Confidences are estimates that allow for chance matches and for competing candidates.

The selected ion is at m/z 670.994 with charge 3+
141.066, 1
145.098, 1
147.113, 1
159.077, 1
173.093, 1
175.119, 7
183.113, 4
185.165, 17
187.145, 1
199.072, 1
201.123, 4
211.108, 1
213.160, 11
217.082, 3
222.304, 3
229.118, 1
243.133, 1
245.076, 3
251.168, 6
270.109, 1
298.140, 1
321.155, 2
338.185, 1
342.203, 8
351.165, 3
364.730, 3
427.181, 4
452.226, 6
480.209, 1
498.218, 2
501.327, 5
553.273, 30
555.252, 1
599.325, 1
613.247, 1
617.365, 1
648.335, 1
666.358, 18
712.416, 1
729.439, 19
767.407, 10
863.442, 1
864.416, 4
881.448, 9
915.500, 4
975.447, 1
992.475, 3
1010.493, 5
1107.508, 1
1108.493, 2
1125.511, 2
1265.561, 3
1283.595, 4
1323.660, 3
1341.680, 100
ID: VIEVGTEGTDENTITNYR (99%)
Modified residues: none | Formula: C84H135N23O34 | Monoisotopic mass: 2009.9542 Da | Matched intensity: 47% | Backbone bonds with an ion: 12 of 17 | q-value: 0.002 | Observed mass: 2009.960 Da | Stretches of unproven order: V1-I2, V4-E7, G8-T9
Peak identities:
* 175.12 = y1 +R
* 338.19 = y2 +Y
* 452.23 = y3 +N
* 553.27 = y4 +T
* 666.36 = y5 +I
* 767.41 = y6 +T
* 881.45 = y7 +N
* 1010.49 = y8 +E
* 1125.51 = y9 +D
* 1283.60 = y11 +GT
* 213.16 = b2 +VI
* 342.20 = b3 +E
* 321.16 = y2-NH3
* 863.44 = y7-H2O
* 864.42 = y7-NH3
* 992.48 = y8-H2O
* 1107.51 = y9-H2O
* 1108.49 = y9-NH3
* 185.17 = a2
* 141.07 = GT-H2O internal
* 159.08 = GT internal
* 199.07 = TD-H2O internal
* 201.12 = EV-CO internal
* 211.11 = EV-H2O internal
* 217.08 = TD internal
* 229.12 = EV internal
* 243.13 = IE internal
* 245.08 = DE internal

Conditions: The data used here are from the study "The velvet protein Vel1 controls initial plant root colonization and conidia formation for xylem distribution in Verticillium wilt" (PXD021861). The specimen is from Verticillium dahliae JR2. Recorded for this sample: strain: JR2; material: mycelium; medium: potato dextrose medium; time: 72 h growth; extract: GFP-Trap affinity pull-down. Digestion was done with trypsin. MS instrument: Q Exactive HF. Note that fragments of known charge are reported as if singly charged.